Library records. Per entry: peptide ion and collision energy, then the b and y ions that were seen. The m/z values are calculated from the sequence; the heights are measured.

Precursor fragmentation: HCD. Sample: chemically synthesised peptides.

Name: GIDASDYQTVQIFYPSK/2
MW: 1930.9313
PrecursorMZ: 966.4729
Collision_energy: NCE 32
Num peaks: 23
147.113 9 y1+
171.113 13 b2+
234.145 15 y2+
286.140 38 b3+
331.198 100 y3+
357.177 6 b4+
444.209 4 b5+
494.261 42 y4+
559.236 4 b6+
641.329 22 y5+
722.299 5 b7+
754.413 13 y6+
850.358 2 b8+
882.472 15 y7+
981.540 12 y8+
1050.474 1 b10+
1082.588 18 y9+
1210.647 13 y10+
1373.710 9 y11+
1488.737 7 y12+
1575.769 8 y13+
1646.806 2 y14+
1761.833 2 y15+

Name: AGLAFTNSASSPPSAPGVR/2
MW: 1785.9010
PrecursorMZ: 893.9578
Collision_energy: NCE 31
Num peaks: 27
175.119 5 y1+
242.150 23 b3+
274.187 1 y2+
313.187 16 b4+
331.209 2 y3+
428.262 40 y4+
460.255 6 b5+
499.299 7 y5+
561.303 4 b6+
586.331 3 y6+
675.346 2 b7+
683.383 12 y7+
737.868 1 y15++
762.378 3 b8+
780.436 100 y8+
833.415 2 b9+
867.468 31 y9+
920.447 1 b10+
954.500 48 y10+
1007.479 2 b11+
1025.537 27 y11+
1112.569 25 y12+
1226.612 26 y13+
1327.660 28 y14+
1456.707 1 b16+
1474.729 9 y15+
1545.766 1 y16+

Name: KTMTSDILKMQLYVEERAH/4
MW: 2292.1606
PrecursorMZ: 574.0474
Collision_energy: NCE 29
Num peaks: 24
156.077 100 y1+
227.114 7 y2+
256.632 6 y4++
321.154 3 y5++
370.688 8 y6++
452.220 4 y7++
508.762 3 y8++
509.784 4 b9++
512.258 12 y4+
543.964 4 y13+++
575.304 4 b10++
641.300 36 y5+
645.000 5 y16+++
689.692 5 b17+++
695.875 19 b12++
702.359 14 y11++
713.371 8 b18+++
722.362 13 y18+++
740.369 28 y6+
758.901 5 y12++
777.407 14 b13++
890.465 9 b8+
916.472 4 y15++
966.996 7 y16++

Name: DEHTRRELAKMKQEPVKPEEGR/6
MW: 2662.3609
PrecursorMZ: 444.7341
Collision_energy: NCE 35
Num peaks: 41
175.119 10 y1+
181.095 2 y3++
232.140 26 y2+
245.077 3 b2+
265.800 1 b6+++
294.143 45 y5++
304.503 21 y8+++
308.814 3 b7+++
346.509 2 b8+++
358.190 29 y6++
361.183 30 y3+
370.188 3 b9+++
382.136 2 b3+
390.203 2 y10+++
407.725 5 y7++
412.886 3 b10+++
432.902 2 y11+++
456.251 43 y8++
456.566 2 b11+++
462.718 6 b7++
476.582 2 y12+++
490.226 23 y4+
499.265 10 b12+++
519.260 5 b8++
519.280 5 y13+++
520.772 3 y9++
541.951 8 b13+++
542.959 2 y14+++
554.778 7 b9++
584.801 2 y10++
584.965 6 b14+++
587.278 100 y5+
617.316 3 b15+++
618.826 11 b10++
650.339 2 b16+++
684.346 2 b11++
715.373 15 y6+
748.394 2 b12++
814.442 4 y7+
876.944 1 b14++
911.495 2 y8+

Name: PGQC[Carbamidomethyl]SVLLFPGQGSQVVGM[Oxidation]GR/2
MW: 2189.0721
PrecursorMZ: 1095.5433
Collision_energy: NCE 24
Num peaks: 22
175.119 4 y1+
232.140 3 y2+
283.140 9 b3+
436.197 11 y4+
443.171 13 b4+
530.203 5 b5+
535.266 6 y5+
629.271 16 b6+
634.334 2 y6+
742.355 31 b7+
762.393 2 y7+
849.425 2 y8+
855.439 41 b8+
906.446 8 y9+
1002.508 51 b9+
1091.526 4 y11+
1188.579 100 y12+
1284.641 2 b12+
1335.647 45 y13+
1448.731 17 y14+
1561.816 12 y15+
1655.821 2 b16+

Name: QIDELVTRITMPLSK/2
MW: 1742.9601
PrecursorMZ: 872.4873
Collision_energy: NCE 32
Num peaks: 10
147.113 35 y1+
234.145 57 y2+
242.150 14 b2+
444.282 100 y4+
676.370 11 y6+
694.403 11 y12++
1046.603 13 y9+
1145.671 17 y10+
1300.693 54 b11+
1502.825 12 y13+

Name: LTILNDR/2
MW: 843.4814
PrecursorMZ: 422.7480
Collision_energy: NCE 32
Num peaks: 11
175.119 27 y1+
215.139 28 b2+
259.140 1 y4++
290.146 3 y2+
315.682 2 y5++
328.223 1 b3+
366.206 1 y6++
404.189 29 y3+
517.273 81 y4+
630.357 100 y5+
731.405 52 y6+